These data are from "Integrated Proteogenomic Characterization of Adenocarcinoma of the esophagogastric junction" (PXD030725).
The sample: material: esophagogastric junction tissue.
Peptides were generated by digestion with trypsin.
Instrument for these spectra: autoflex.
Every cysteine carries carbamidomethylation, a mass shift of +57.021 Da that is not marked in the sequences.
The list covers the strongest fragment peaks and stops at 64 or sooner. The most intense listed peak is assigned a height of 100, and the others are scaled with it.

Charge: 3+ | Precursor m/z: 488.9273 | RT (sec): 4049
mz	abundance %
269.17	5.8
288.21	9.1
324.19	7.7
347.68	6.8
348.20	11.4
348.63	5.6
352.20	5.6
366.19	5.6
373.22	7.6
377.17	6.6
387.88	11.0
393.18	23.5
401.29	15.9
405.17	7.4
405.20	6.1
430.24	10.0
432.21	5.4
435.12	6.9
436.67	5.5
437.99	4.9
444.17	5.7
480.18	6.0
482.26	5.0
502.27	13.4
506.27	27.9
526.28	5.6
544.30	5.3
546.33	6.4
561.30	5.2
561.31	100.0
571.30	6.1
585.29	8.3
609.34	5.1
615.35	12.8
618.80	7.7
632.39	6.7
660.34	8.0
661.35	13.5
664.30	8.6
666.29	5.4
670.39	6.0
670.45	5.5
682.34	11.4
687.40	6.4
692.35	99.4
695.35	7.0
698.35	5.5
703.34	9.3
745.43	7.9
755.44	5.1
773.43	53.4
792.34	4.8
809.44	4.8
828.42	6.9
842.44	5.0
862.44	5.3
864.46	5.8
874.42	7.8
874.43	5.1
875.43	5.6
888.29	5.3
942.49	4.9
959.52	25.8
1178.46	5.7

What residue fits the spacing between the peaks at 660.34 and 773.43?
Gap 113.09: leucine or isoleucine (L/I), residue mass 113.08.

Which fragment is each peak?
- 401.29: y3 +LLR
- 561.31: y4 +C
- 692.35: y5 +M
- 959.52: y8 +PGL
- 393.18: b4
- 506.27: b5 +L
- 660.34: b7 +PG
- 773.43: b8 +L
- 544.30: y4-17
- 942.49: y8-17
- 745.43: a8
- 348.20: PHL internal
- 502.27: PHLPG internal
- 615.35: PHLPGL internal

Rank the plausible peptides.
SAPHLPGLMCLLR
Certainty: almost certain

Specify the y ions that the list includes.
y3, y4, y5 and y8.